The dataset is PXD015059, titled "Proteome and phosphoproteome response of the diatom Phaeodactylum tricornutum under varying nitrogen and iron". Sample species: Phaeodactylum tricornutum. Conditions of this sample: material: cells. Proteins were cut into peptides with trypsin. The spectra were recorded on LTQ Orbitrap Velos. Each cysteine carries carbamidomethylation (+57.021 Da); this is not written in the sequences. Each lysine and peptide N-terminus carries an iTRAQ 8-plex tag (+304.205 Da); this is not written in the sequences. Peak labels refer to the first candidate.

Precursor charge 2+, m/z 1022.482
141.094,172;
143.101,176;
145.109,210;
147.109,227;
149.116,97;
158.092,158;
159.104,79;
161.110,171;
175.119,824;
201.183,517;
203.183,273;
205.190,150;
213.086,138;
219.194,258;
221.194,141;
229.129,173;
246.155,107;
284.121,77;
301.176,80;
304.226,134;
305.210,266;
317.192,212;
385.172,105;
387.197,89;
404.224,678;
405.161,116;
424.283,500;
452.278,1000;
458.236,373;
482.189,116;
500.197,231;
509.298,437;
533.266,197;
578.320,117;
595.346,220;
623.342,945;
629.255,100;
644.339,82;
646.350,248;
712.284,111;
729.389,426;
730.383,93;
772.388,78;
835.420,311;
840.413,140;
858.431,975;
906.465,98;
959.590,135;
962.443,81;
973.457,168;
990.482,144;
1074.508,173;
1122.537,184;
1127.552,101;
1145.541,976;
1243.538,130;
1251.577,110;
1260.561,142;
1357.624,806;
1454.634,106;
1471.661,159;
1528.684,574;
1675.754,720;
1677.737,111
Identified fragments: 175.12 -> y1 | 246.16 -> y2 | 317.19 -> y3 | 404.22 -> y4 | 533.27 -> y5 | 646.35 -> y6 | 452.28 -> b1 | 509.30 -> b2 | 623.34 -> b3 | 835.42 -> b5 | 906.47 -> b6 | 1122.54 -> b8 | 1251.58 -> b9 | 158.09 -> y1-NH3 | 229.13 -> y2-NH3 | 387.20 -> y4-NH3 | 729.39 -> y7-CH4SO | 858.43 -> y8-CH4SO | 973.46 -> y9-CH4SO | 1074.51 -> y10-CH4SO | 1145.54 -> y11-CH4SO | 1260.56 -> y12-CH4SO | 1357.62 -> y13-CH4SO | 1471.66 -> y14-CH4SO | 1528.68 -> y15-CH4SO | 990.48 -> b7-NH3 | 424.28 -> a1 | 595.35 -> a3 | 284.12 -> int PDA | 385.17 -> int PDAT | 500.20 -> int PDATD | 305.21 -> tag ion
Proposed peptide: FGNPDATDEM(ox)IESAAR
Conf.: almost certain
Mods: oxidation on M10
Intensity explained: 68%
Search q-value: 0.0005
Source protein: ABC transporter (PHATRDRAFT_21548, B7G341)
Protein positions: 530-545
Organism: Phaeodactylum tricornutum
Precursor neutral mass: 2042.949 Da
Order taken from the database: P4-D5, T7-D8